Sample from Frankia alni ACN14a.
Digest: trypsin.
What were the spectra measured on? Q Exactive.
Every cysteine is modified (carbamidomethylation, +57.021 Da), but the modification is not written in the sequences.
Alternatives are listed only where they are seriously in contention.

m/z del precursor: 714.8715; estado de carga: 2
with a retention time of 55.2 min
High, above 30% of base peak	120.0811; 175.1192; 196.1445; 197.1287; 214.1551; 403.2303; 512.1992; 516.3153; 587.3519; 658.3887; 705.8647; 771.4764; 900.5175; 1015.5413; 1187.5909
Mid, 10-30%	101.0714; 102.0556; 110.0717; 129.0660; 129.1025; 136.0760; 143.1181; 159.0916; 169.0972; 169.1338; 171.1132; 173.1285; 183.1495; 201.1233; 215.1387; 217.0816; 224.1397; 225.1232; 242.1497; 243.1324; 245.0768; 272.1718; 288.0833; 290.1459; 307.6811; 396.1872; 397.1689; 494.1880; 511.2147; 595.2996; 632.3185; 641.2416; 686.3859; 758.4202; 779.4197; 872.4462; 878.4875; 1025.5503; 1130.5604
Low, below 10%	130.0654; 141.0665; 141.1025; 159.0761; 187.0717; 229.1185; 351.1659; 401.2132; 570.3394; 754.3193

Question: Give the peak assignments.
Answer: 101.07 [a1]; 102.06 [Imm-E]; 143.12 [LG-CO internal]; 171.11 [LG internal]; 175.12 [y1]; 201.12 [ID-CO internal]; 214.16 [a2]; 215.14 [EL-CO internal]; 217.08 [DE-CO internal]; 224.14 [b2-H2O]; 225.12 [b2-NH3]; 229.12 [ID internal]; 242.15 [b2]; 243.13 [EL internal]; 245.08 [DE internal]; 288.08 [GDD internal]; 290.15 [y2]; 396.19 [b4-H2O]; 397.17 [b4-NH3]; 403.23 [y3]; 511.21 [b5-H2O]; 512.20 [b5-NH3]; 516.32 [y4]; 587.35 [y5]; 641.24 [b6-NH3]; 658.39 [y6]; 705.86 [prec-H2O++]; 754.32 [b7-NH3]; 771.48 [y7]; 900.52 [y8]; 1015.54 [y9]; 1130.56 [y10]; 1187.59 [y11]

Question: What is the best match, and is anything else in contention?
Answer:
#1 QLGDDELAAIIDR 0.99

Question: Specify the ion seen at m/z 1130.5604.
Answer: m/z 1130.5604 is identified as y10, representing the last 10 residues (DDELAAIIDR), charge 1+.

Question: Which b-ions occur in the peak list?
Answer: b2.

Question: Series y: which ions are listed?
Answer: y1, y2, y3, y4, y5, y6, y7, y8, y9, y10 and y11.